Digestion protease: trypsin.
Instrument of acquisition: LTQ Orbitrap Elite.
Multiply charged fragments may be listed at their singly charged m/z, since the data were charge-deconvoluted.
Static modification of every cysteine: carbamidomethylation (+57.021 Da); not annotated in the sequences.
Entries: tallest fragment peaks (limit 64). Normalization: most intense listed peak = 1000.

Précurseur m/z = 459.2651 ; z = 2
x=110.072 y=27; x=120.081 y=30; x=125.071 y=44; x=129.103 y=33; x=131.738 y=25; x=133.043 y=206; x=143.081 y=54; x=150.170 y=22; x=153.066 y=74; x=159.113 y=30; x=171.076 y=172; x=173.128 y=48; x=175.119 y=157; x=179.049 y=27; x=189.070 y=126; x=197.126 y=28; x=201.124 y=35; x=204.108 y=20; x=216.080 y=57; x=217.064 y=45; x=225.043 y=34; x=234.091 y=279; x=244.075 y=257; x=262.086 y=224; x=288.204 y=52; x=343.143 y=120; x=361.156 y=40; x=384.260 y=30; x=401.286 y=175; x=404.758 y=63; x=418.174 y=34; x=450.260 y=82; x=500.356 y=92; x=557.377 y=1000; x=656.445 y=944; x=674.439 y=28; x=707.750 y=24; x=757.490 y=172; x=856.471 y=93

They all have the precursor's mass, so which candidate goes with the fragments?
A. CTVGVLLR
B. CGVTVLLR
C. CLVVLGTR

The answer is A. Counting the matched b and y ions gives 10 for A, 6 for B and 2 for C.

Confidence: 99%
Ions assigned: 133.043 -> a1, 173.128 -> internal-TV-28, 175.119 -> y1, 201.124 -> internal-TV, 234.091 -> a2, 244.075 -> b2-18, 262.086 -> b2, 288.204 -> y2, 343.143 -> b3-18, 361.156 -> b3, 384.260 -> y3-17, 401.286 -> y3, 418.174 -> b4, 450.260 -> parent-18^2, 500.356 -> y4, 557.377 -> y5, 656.445 -> y6, 757.490 -> y7